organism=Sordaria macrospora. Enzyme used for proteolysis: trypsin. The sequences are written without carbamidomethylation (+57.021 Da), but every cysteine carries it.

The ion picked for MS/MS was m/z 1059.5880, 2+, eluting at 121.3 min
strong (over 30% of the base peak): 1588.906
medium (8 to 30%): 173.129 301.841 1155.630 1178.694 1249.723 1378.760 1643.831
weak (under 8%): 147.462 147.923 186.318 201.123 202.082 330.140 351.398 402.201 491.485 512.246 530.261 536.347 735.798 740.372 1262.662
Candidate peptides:
1) SLNSQPLEASIESLIYLLK (confidence 90%)
Modifications: none
Theoretical neutral mass: 2117.1620 Da
Precursor error: -0.3 ppm
Bonds covered: 7 of 18
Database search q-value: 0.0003
From protein: Translation initiation factor eIF2B subunit beta (SMACR_05527, A0A8S8ZTR9)
Protein positions: 18-36
Taxon: Sordaria macrospora
Order not fixed by the main ion series: S1-L2, N3-S4, P6-L7, S10-I15, Y16-K19
Labelled peaks:
173.129,a2
201.123,b2
202.082,internal NS
330.140,internal NSQ
402.201,b4
512.246,b5-H2O
530.261,b5
536.347,y4
1178.694,y10
1249.723,y11
1378.760,y12
1588.906,y14